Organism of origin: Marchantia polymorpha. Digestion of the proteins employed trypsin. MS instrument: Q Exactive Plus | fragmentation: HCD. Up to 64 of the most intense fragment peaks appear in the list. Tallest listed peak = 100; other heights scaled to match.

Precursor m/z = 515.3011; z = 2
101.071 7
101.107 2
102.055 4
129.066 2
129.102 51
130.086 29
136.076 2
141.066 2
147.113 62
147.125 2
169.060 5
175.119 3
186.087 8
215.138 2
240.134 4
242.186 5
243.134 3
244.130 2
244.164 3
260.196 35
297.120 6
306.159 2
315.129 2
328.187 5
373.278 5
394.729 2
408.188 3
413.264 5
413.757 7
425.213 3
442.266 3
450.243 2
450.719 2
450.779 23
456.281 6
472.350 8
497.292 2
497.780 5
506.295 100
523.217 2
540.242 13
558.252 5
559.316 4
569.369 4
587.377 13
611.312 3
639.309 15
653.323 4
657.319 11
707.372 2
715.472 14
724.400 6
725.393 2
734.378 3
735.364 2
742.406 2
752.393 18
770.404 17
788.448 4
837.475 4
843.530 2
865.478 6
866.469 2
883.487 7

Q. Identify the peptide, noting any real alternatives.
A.
  EGQKDVILK | almost certain

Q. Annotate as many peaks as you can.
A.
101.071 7 imm(Q)
101.107 2 imm(K)
102.055 4 a1
129.066 2 unknown
129.102 51 y1-H2O
130.086 29 y1-NH3
136.076 2 unknown
141.066 2 unknown
147.113 62 y1
147.125 2 unknown
169.060 5 b2-H2O
175.119 3 unknown
186.087 8 internal GQ
215.138 2 unknown
240.134 4 unknown
242.186 5 y2-H2O
243.134 3 unknown
244.130 2 internal KD
244.164 3 unknown
260.196 35 y2
297.120 6 b3-H2O
306.159 2 unknown
315.129 2 b3
328.187 5 internal DVI
373.278 5 y3
394.729 2 unknown
408.188 3 unknown
413.264 5 y7-H2O 2+
413.757 7 y7-NH3 2+
425.213 3 b4-H2O
442.266 3 y8-NH3 2+
450.243 2 unknown
450.719 2 unknown
450.779 23 y8 2+
456.281 6 internal KDVI
472.350 8 y4
497.292 2 unknown
497.780 5 unknown
506.295 100 precursor-H2O 2+
523.217 2 unknown
540.242 13 b5-H2O
558.252 5 b5
559.316 4 unknown
569.369 4 y5-H2O
587.377 13 y5
611.312 3 unknown
639.309 15 b6-H2O
653.323 4 unknown
657.319 11 b6
707.372 2 unknown
715.472 14 y6
724.400 6 unknown
725.393 2 unknown
734.378 3 unknown
735.364 2 unknown
742.406 2 a7
752.393 18 b7-H2O
770.404 17 b7
788.448 4 unknown
837.475 4 unknown
843.530 2 y7
865.478 6 b8-H2O
866.469 2 unknown
883.487 7 b8

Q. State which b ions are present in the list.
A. b3, b5, b6, b7 and b8.

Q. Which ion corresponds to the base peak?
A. The annotation at m/z 506.295 is precursor-H2O 2+, which stands for the whole peptide after loss of water.